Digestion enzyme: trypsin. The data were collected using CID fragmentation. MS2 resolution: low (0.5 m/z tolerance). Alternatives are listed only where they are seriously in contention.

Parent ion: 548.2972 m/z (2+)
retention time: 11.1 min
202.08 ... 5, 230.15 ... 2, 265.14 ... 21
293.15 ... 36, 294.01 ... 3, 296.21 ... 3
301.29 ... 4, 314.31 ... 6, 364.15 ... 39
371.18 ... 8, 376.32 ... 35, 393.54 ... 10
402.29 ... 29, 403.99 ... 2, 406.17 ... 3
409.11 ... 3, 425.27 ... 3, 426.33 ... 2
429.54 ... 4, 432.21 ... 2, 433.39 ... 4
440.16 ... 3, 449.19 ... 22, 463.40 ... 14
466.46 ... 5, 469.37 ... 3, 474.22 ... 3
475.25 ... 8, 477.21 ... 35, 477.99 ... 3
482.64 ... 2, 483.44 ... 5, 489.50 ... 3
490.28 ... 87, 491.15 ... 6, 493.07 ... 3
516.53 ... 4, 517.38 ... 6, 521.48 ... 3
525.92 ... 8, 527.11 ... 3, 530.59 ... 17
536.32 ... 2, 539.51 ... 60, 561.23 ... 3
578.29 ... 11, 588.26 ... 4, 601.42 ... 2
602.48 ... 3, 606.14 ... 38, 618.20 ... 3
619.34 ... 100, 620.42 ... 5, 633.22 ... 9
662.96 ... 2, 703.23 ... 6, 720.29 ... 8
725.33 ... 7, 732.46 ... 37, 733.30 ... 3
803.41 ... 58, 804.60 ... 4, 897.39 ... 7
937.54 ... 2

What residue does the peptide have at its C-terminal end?
Lysine, symbol K.

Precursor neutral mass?
It comes to 1094.580 Da, via (m/z − 1.00728) × 2.

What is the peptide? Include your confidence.
YEALENK[TMT6plex] - near certain

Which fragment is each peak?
{"376.32": "y1 +K[TMT6plex]", "490.28": "y2 +N", "619.34": "y3 +E", "732.46": "y4 +L", "803.41": "y5 +A", "402.29": "y5 2+", "293.15": "b2 +YE", "364.15": "b3 +A", "477.21": "b4 +L", "606.14": "b5 +E", "720.29": "b6 +N", "601.42": "y3-H2O", "588.26": "b5-H2O", "703.23": "b6-NH3", "265.14": "a2", "449.19": "a4", "578.29": "a5", "539.51": "precursor-H2O 2+", "491.15": "y2 13C", "620.42": "y3 13C", "733.30": "y4 13C", "804.60": "y5 13C"}

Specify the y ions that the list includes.
y1, y2, y3, y4 and y5.

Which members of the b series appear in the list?
b2, b3, b4, b5 and b6.

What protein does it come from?
Structural maintenance of chromosomes protein 2 (Smc2, Q8CG48, Mus musculus), residues 773 to 779.

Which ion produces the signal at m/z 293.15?
The annotation at m/z 293.15 is b2, which stands for the first 2 residues (YE), charge 1+.